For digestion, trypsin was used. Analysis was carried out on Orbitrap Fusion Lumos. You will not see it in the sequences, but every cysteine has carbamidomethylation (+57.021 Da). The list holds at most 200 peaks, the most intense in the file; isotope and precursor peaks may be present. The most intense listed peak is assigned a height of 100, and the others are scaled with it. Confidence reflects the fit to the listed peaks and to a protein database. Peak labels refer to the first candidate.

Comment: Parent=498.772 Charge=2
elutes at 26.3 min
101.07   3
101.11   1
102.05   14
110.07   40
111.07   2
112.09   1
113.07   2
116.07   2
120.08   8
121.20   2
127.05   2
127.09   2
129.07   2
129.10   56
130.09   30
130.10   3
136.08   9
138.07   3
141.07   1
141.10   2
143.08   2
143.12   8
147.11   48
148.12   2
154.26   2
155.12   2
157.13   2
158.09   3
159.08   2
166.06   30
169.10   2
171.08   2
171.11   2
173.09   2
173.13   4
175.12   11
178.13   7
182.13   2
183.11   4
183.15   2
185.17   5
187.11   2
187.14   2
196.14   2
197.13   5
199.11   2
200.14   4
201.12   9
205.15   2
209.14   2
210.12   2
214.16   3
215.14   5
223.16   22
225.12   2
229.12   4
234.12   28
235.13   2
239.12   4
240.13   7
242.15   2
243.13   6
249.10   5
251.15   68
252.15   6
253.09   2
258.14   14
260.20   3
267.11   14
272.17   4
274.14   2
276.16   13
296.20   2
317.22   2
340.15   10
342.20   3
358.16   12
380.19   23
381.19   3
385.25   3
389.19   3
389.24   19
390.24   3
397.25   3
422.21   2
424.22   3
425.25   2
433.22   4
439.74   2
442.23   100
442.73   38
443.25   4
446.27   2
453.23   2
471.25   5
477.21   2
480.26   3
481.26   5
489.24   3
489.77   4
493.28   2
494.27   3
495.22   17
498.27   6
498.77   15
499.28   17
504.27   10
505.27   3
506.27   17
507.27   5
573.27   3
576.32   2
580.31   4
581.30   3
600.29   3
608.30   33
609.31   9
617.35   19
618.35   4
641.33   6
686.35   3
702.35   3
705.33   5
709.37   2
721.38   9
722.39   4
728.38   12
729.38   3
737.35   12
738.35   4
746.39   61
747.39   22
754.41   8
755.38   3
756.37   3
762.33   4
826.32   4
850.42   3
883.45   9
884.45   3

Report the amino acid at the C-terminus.
Lysine (K).

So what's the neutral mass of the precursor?
Subtract 1.00728 from the m/z and multiply the result by 2: 995.529 Da.

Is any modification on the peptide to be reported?
Negative.

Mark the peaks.
y1 = 147.11, y2 = 276.16, y3 = 389.24, y4 = 504.27, y5 = 617.35, y6 = 746.39, y7 = 883.45, y7 2+ = 442.23, b2 = 251.15, b3 = 380.19, b4 = 493.28, b5 = 608.30, b6 = 721.38, b7 = 850.42, y1-H2O = 129.10, y1-NH3 = 130.09, y2-H2O = 258.14, y6-H2O = 728.38, y7-H2O 2+ = 433.22, a2 = 223.16, a5 = 580.31, parent-H2O 2+ = 489.77, parent 2+ = 498.77, int. ID-CO = 201.12, int. EI-CO = 215.14, int. EI-H2O = 225.12, int. ID = 229.12, int. HE-CO = 239.12, int. EI = 243.13, int. HE-H2O = 249.10, int. HE = 267.11, int. EID-H2O = 340.15, int. IDL = 342.20, int. EID = 358.16, int. EIDL = 471.25, int. HEID = 495.22, K immonium = 101.11, E immonium = 102.05, H immonium = 110.07, H immonium isotope = 111.07, y1-H2O isotope = 130.10, y1 isotope = 148.12, b2 isotope = 252.15, b3 isotope = 381.19, y3 isotope = 390.24, y7 2+ isotope = 442.73, parent 2+ isotope = 499.28, y4 isotope = 505.27, b5 isotope = 609.31, y5 isotope = 618.35, b6 isotope = 722.39, y6-H2O isotope = 729.38, y6 isotope = 747.39, y7 isotope = 884.45

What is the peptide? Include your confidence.
LHEIDLEK - very strong, 99%

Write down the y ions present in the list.
y1, y2, y3, y4, y5, y6 and y7.

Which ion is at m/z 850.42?
m/z: 850.42 | Ion: b7 | Description: the first 7 residues (LHEIDLE), charge 1+

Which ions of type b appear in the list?
b2, b3, b4, b5, b6 and b7.

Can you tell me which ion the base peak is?
m/z 442.23 is labelled y7 2+, which refers to the last 7 residues (HEIDLEK), charge 2+.